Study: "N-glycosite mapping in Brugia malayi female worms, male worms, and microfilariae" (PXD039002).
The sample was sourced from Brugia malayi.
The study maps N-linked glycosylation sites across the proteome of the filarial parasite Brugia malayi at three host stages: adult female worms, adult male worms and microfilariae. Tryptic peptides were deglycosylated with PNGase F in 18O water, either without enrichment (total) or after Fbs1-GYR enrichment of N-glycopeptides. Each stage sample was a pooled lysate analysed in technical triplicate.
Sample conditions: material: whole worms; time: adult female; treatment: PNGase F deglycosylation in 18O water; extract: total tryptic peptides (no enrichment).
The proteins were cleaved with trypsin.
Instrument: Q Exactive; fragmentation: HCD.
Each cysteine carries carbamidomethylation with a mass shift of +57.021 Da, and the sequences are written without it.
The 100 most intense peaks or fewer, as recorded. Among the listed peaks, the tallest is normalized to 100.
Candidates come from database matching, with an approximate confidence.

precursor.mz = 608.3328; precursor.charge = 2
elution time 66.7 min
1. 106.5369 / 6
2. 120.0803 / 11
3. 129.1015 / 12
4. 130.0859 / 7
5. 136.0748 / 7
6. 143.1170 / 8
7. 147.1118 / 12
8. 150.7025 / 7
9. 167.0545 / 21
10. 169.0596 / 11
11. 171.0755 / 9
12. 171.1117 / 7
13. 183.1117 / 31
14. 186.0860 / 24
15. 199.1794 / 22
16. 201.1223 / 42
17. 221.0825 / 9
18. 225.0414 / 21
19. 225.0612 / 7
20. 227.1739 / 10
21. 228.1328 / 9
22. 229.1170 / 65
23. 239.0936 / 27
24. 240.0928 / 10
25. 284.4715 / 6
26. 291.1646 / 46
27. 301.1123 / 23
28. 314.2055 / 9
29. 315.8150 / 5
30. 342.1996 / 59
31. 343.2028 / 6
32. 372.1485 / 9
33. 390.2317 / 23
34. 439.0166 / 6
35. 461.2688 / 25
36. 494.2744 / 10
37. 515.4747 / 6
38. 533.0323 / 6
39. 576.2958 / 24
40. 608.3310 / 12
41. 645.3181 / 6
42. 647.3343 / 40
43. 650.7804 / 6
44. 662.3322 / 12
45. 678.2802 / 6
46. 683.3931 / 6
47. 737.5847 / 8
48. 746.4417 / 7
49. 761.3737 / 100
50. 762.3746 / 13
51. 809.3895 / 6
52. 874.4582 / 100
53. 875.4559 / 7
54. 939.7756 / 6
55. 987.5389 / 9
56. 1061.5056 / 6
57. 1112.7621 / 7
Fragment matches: [(129.1015, "y1-H2O+"), (130.0859, "y1-NH3+"), (143.1170, "internal AV-CO"), (147.1118, "y1+"), (171.1117, "internal AV"), (186.0860, "internal NA"), (199.1794, "internal IL-CO"), (201.1223, "a2+"), (227.1739, "internal IL"), (228.1328, "internal LN"), (229.1170, "b2+"), (291.1646, "y3+"), (301.1123, "internal NAD"), (314.2055, "a3+"), (342.1996, "b3+"), (343.2028, "b3+ isotope"), (372.1485, "internal NADA"), (390.2317, "y4+"), (461.2688, "y5+"), (494.2744, "y10++"), (576.2958, "y6+"), (608.3310, "prec++"), (647.3343, "y7+"), (761.3737, "y8+"), (762.3746, "y8+ isotope"), (874.4582, "y9+"), (875.4559, "y9+ isotope"), (987.5389, "y10+")]
First choice: LDILNADAVGSK
Posterior probability: 99%
Molecular formula: C52H90N14O19; Monoisotopic mass: 1214.6507 Da; Error: +0.3 ppm; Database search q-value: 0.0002; Taxon: Brugia malayi; Precursor neutral mass: 1214.651 Da; Residues whose order the peaks leave open: L1-D2, G10-S11